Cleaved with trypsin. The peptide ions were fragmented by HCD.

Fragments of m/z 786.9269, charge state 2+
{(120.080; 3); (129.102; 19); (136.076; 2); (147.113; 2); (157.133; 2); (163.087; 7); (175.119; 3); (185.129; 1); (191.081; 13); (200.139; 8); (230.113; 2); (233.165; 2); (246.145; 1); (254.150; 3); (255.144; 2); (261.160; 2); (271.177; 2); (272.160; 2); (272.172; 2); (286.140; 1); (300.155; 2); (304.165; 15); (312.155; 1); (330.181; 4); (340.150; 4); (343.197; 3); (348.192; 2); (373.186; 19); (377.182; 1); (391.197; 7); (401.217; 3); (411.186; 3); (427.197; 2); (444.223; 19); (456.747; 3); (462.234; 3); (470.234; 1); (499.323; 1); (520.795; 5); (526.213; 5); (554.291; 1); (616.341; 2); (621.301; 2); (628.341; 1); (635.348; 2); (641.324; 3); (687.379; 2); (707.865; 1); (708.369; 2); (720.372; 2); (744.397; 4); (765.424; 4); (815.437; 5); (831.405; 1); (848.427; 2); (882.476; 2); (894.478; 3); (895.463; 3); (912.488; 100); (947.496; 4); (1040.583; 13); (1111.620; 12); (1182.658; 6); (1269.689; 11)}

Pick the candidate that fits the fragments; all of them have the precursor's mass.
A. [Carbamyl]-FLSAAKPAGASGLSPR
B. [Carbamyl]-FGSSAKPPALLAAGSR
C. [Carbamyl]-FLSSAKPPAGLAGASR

Choose A, [Carbamyl]-FLSAAKPAGASGLSPR. Per candidate, the matched b and y ions number 18 for A, 3 for B and 7 for C.

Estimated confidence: high, 99%
Marked peaks: y(1) (175.119), y(2) (272.172), y(6) (616.341), y(7) (687.379), y(8) (744.397), y(9) (815.437), y(10) (912.488), y(10)^2+ (456.747), y(11) (1040.583), y(11)^2+ (520.795), y(12) (1111.620), y(13) (1182.658), y(14) (1269.689), y(14)^2+ (635.348), b(1) (191.081), b(2) (304.165), b(3) (391.197), b(4) (462.234), y(2)-NH3 (255.144), y(10)-H2O (894.478), y(10)-NH3 (895.463), b(3)-H2O (373.186), b(4)-H2O (444.223), a(1) (163.087), internal AK (200.139), internal SAA (230.113), internal LSA-H2O (254.150), internal AAK (271.177), internal LSA (272.160), internal LSAA (343.197), imm F (120.080)